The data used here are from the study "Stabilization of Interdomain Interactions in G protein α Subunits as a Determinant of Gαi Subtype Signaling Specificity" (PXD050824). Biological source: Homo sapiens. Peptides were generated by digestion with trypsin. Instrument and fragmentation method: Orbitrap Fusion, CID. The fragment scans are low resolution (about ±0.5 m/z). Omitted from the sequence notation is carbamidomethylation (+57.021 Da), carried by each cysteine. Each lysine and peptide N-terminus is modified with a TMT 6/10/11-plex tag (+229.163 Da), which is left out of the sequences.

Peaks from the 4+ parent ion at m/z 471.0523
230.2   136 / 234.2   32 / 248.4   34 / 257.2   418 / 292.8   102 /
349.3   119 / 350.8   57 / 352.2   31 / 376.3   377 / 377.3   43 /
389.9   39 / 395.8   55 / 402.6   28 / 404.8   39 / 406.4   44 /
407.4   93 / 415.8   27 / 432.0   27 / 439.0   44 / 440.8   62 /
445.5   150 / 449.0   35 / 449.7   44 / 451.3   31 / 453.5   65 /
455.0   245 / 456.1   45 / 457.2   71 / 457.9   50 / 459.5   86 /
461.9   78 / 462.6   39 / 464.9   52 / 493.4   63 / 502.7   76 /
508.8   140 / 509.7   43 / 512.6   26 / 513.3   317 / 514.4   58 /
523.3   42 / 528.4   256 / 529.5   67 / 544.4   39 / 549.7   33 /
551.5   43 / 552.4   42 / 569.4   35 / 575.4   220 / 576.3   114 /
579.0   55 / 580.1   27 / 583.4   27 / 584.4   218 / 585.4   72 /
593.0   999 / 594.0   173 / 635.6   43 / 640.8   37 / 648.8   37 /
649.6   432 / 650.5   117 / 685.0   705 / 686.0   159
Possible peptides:
* LKLQNELAHK (very high)
PTMs: only the fixed ones | Elemental formula: C77[13C]12H152N19[15N]3O21 | Precursor mass error: -0.8 ppm | Share of listed intensity explained: 56% | Bond coverage: 6 of 9 | Protein match: Uveal autoantigen with coiled-coil domains and ankyrin repeats (UACA, Q9BZF9) | Precursor neutral mass: 1880.180 Da
Interpreted peaks: y1+ (376.3), y2+ (513.3), y2++ (257.2), y3+ (584.4), y3++ (292.8), y4++ (349.3), b3++ (407.4), b5++ (528.4), b6++ (593.0), b7++ (649.6), b8++ (685.0), y1+ 13C (377.3), y2+ 13C (514.4), y3+ 13C (585.4)